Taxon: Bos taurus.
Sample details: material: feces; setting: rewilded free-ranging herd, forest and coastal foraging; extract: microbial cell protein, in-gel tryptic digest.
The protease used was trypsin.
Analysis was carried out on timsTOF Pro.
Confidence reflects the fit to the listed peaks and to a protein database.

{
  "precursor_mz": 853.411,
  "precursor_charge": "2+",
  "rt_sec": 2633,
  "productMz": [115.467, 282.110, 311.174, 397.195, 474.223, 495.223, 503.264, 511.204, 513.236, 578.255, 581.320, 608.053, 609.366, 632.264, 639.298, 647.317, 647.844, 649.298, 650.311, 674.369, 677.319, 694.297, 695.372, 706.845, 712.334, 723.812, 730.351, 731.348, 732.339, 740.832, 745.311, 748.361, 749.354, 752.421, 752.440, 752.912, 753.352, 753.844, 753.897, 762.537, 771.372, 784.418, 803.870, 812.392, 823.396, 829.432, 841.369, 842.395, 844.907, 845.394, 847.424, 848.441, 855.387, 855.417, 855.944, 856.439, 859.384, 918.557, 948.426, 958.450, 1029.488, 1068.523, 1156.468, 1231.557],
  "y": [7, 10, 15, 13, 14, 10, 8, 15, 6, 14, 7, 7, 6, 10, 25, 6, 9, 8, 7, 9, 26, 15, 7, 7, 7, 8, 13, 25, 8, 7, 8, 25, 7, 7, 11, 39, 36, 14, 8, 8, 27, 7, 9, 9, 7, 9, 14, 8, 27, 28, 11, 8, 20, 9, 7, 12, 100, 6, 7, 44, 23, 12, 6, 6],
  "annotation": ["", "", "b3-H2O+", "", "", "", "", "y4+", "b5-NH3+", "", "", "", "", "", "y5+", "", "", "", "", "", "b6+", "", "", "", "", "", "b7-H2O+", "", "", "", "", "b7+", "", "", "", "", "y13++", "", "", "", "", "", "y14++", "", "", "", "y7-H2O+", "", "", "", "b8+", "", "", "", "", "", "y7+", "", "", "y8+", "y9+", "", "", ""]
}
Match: VTQSNFAVGYKTDEF
Reliability: 99%
Mods: none
Elemental formula: C77H112N18O26
Calculated mass: 1704.7995 Da
Cleavages seen: 7 of 14
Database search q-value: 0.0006
Precursor neutral mass: 1704.807 Da
Specificity: one end was not made by the enzyme
Order taken from the database: Q3-F6, G9-Y10, T12-F15